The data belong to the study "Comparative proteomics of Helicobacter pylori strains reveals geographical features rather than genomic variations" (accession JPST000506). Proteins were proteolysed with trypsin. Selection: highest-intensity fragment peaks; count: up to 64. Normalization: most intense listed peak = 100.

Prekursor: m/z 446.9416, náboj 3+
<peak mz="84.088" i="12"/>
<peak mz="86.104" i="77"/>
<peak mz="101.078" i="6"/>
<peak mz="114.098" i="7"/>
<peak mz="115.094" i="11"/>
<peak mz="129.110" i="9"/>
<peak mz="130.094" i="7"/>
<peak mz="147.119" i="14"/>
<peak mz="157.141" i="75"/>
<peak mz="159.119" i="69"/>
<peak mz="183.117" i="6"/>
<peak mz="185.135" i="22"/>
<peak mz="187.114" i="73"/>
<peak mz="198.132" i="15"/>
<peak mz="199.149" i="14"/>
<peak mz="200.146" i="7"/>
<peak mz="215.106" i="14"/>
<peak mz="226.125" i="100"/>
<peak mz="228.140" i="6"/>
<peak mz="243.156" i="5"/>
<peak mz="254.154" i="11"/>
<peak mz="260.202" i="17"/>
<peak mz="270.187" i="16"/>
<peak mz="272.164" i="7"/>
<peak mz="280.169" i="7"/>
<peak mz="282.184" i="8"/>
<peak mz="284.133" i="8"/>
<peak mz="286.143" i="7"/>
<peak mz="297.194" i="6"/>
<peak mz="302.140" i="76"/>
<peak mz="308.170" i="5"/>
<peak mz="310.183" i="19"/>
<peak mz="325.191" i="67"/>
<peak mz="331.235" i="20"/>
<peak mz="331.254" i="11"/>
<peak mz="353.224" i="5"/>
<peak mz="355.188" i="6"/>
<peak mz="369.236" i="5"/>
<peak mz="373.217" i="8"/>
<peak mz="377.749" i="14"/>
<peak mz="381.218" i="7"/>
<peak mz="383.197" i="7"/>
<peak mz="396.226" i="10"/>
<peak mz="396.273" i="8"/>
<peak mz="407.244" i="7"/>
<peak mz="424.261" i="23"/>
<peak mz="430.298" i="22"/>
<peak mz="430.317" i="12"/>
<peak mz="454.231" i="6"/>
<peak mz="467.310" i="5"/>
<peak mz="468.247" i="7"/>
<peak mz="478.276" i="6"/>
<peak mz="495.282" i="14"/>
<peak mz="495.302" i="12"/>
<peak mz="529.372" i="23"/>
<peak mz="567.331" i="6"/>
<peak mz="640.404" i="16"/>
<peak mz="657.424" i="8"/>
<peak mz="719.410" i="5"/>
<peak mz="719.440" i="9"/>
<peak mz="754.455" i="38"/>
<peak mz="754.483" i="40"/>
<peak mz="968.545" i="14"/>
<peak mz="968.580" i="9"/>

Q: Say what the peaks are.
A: 260.202 y2 | 331.235 y3 | 430.298 y4 | 529.372 y5 | 657.424 y6 | 754.483 y7 | 377.749 y7++ | 968.580 y9 | 185.135 b2 | 272.164 b3 | 640.404 y6-NH3 | 369.236 y7-NH3++ | 254.154 b3-H2O | 353.224 b4-H2O | 468.247 b5-H2O | 567.331 b6-H2O

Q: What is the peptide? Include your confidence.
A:
#1 AISVDVPQVVALK (near certain, 99%)

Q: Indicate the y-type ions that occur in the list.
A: y2, y3, y4, y5, y6, y7 and y9.

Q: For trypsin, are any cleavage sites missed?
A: No site was missed.

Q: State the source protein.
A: Elongation factor P (efp, P56004, Helicobacter pylori), residues 121 to 133.

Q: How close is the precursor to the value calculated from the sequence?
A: Using the theoretical m/z of 446.9379, one obtains an error of +8.3 ppm.